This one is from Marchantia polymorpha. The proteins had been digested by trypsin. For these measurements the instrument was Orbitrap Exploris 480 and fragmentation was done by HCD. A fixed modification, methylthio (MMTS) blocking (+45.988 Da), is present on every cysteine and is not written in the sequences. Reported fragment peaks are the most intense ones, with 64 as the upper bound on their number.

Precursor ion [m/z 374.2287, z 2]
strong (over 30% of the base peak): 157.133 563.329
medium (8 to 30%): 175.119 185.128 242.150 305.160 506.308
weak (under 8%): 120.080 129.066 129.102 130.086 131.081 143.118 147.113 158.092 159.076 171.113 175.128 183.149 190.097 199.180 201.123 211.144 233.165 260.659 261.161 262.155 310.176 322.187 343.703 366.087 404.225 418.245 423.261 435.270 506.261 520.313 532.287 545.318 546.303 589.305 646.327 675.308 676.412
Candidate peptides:
1. ALGAIFR	99%
Monoisotopic mass: 746.4439 Da
Precursor mass error: -1.4 ppm
Share of listed intensity explained: 83%
Bond coverage: 6 of 6
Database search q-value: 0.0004
Observed mass: 746.443 Da
Matched peaks: 120.08 imm. F, 129.07 internal GA, 143.12 internal LG-CO, 157.13 a2, 158.09 y1-NH3, 171.11 internal LG, 175.12 y1, 185.13 b2, 233.17 internal IF-CO, 242.15 b3, 261.16 internal IF, 305.16 y2-NH3, 322.19 y2, 418.25 y3-NH3, 435.27 y3, 506.31 y4, 546.30 y5-NH3, 563.33 y5, 676.41 y6